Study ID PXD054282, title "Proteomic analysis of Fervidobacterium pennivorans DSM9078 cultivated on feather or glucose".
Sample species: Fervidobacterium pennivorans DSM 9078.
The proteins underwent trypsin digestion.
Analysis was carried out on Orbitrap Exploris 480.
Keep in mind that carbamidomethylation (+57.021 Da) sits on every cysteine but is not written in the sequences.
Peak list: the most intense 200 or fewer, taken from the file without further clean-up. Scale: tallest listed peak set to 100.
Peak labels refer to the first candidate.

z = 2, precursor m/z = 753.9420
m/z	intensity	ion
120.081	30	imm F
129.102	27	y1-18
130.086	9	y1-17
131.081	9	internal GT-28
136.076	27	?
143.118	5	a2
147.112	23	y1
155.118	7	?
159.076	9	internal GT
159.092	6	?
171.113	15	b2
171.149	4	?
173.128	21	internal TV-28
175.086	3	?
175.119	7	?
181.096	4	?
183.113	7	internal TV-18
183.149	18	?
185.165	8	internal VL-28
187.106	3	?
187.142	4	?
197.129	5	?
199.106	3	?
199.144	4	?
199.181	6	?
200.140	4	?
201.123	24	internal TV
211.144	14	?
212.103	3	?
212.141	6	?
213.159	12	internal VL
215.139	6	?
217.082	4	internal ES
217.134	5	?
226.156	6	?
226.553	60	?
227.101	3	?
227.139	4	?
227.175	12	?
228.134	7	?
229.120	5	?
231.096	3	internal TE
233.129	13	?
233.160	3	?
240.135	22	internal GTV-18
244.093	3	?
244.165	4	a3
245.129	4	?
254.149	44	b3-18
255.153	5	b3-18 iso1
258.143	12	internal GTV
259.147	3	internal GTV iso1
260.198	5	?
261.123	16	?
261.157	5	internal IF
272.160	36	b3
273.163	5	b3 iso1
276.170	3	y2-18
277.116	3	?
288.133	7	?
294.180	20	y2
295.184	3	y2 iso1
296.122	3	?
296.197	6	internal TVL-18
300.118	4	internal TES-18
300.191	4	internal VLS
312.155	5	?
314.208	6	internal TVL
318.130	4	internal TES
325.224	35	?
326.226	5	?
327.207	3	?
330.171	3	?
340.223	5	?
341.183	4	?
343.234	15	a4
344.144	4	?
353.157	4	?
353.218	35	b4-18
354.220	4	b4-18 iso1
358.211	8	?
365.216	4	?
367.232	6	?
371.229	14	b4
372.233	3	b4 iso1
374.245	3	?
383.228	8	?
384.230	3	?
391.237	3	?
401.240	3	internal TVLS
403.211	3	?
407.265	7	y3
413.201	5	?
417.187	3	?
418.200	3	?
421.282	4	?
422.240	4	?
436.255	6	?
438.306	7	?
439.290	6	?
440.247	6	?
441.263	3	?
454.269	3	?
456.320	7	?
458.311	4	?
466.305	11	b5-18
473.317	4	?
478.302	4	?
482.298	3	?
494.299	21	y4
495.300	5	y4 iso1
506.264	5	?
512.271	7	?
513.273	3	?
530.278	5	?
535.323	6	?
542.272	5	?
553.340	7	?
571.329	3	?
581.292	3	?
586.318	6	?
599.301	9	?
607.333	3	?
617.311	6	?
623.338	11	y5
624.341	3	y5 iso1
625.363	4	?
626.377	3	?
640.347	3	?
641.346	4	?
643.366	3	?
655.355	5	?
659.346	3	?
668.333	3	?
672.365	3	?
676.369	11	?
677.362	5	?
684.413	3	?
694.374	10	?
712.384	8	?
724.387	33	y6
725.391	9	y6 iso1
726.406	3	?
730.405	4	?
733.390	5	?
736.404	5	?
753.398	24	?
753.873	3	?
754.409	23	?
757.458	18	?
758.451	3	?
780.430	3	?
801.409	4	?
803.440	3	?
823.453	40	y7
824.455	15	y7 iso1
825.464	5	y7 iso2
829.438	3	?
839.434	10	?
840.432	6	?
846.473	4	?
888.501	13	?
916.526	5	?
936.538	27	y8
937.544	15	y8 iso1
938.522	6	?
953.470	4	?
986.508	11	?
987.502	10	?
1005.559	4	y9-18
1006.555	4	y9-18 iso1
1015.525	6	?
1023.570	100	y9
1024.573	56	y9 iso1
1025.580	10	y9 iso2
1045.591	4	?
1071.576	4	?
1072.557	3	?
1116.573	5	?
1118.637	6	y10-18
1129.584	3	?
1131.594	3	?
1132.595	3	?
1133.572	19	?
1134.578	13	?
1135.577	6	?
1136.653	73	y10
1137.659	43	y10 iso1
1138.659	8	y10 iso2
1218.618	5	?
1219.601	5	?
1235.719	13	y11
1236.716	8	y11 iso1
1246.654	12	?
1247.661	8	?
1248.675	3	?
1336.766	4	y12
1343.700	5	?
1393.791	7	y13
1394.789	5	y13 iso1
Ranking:
1) LGTVLSLVTESIFK (confidence 99%)
Mods: none | Calculated monoisotopic mass: 1505.8705 Da | Precursor error: -0.7 ppm | Share of listed intensity explained: 53% | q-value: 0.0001 | Protein's organism: Fervidobacterium pennivorans | Residues whose order the peaks leave open: none
Apparently also in the isolation window: VDTEKLDTLMNLMGELVIAR (3+, m/z 754.40): y1 175.119, y4 458.311, y7 757.458, y8 888.501, b9 1015.525, y11 1246.654